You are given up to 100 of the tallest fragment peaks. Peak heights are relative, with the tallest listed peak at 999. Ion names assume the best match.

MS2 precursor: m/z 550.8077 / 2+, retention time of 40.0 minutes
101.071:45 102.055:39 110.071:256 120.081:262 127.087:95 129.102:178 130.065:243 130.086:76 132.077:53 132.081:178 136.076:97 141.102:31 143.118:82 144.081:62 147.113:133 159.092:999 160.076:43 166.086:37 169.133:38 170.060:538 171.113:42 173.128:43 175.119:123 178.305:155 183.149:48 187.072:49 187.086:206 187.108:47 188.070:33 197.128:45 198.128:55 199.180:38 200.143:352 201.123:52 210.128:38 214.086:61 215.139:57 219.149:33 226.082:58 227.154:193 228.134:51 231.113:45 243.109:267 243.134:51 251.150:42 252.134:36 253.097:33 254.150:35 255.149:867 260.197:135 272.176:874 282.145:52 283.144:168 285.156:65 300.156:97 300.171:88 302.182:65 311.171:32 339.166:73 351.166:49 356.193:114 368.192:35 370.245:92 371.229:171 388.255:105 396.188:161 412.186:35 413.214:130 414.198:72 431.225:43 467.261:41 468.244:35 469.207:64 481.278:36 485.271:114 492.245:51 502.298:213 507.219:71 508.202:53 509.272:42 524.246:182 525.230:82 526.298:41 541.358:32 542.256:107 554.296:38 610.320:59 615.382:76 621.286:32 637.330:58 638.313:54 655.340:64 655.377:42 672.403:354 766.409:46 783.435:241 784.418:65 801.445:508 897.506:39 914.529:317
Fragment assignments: 147.113 [y1+ +K] | 260.197 [y2+ +L] | 388.255 [y3+ +Q] | 502.298 [y4+ +N] | 615.382 [y5+ +L] | 672.403 [y6+ +G] | 801.445 [y7+ +E] | 914.529 [y8+ +L] | 300.171 [b2+ +WL] | 129.102 [y1-H2O+] | 130.086 [y1-NH3+] | 370.245 [y3-H2O+] | 371.229 [y3-NH3+] | 485.271 [y4-NH3+] | 655.377 [y6-NH3+] | 783.435 [y7-H2O+] | 784.418 [y7-NH3+] | 897.506 [y8-NH3+] | 272.176 [a2+] | 282.145 [int LEG-H2O] | 285.156 [int GLN] | 300.156 [int LEG] | 356.193 [int LNQ] | 413.214 [int GLNQ] | 414.198 [int EGLN] | 101.071 [imm Q] | 102.055 [imm E] | 159.092 [imm W]
Best hit: WLEGLNQLK (99%)
Mods: none | Calculated monoisotopic mass: 1099.6026 Da | Intensity explained: 44% | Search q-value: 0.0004 | Protein's organism: Scylla paramamosain | Residues the ladder does not order: none

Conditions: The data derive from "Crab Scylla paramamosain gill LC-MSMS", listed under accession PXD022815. Derived from Scylla paramamosain. enzyme=trypsin. Instrument: Orbitrap Fusion Lumos; fragmentation: HCD.